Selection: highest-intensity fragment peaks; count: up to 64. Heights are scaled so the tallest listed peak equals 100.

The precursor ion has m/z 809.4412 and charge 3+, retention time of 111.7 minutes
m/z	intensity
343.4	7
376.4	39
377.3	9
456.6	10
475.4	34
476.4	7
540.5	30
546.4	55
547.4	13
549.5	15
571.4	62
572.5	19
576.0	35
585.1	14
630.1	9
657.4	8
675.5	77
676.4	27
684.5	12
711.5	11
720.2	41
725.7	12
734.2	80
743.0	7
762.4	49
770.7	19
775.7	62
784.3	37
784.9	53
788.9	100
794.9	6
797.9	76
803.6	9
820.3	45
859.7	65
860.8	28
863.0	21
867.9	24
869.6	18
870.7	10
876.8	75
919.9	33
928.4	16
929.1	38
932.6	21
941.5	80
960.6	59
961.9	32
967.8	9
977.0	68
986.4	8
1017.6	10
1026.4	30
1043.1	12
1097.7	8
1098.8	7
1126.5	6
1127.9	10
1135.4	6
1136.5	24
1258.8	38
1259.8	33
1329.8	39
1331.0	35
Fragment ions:
376.4 y1+ +K(tmt)
475.4 y2+ +V
546.4 y3+ +A
675.5 y4+ +E
859.7 y6+ +AI
960.6 y7+ +T
1097.7 y8+ +H
549.5 y8++
585.1 y9++ +A
928.4 y15++
986.4 y16++ +D
343.4 b1+ +(tmt)-L
571.4 b3+ +LD
684.5 b4+ +L
869.6 b6+ +GQ
1258.8 b9+ +C(cam)ND
630.1 b9++
1329.8 b10+ +A
734.2 b11++ +H
784.3 b12++ +T
820.3 b13++ +A
876.8 b14++ +I
1026.4 b17++ +EAV
657.4 y4-H2O+
863.0 y14-H2O++
803.6 parent-H2O+++
377.3 y1+ isotope
476.4 y2+ isotope
547.4 y3+ isotope
572.5 b3+ isotope
676.4 y4+ isotope
860.8 y6+ isotope
870.7 b6+ isotope
1098.8 y8+ isotope
1259.8 b9+ isotope
1331.0 b10+ isotope
Candidates:
#1 (tmt)-LLDLGQC(cam)NDAHTAIEAVK(tmt) (prob. 99%)
Formula: C99[13C]8H178N26[15N]2O33S
Precursor error: -1.0 ppm
Matched intensity: 55%
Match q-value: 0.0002
Neutral mass: 2425.302 Da
Order not shown by the fragments: G5-Q6, C7-D9

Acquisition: Derived from Paratrimastix pyriformis. Sample conditions: material: cells; tmt channels: differential centrifugation subcellular fractions (LOPIT). Protein digestion was performed with trypsin. The spectra come from Orbitrap Fusion, and fragmentation was by CID. Low-resolution MS/MS; allow 0.5 m/z on fragment masses.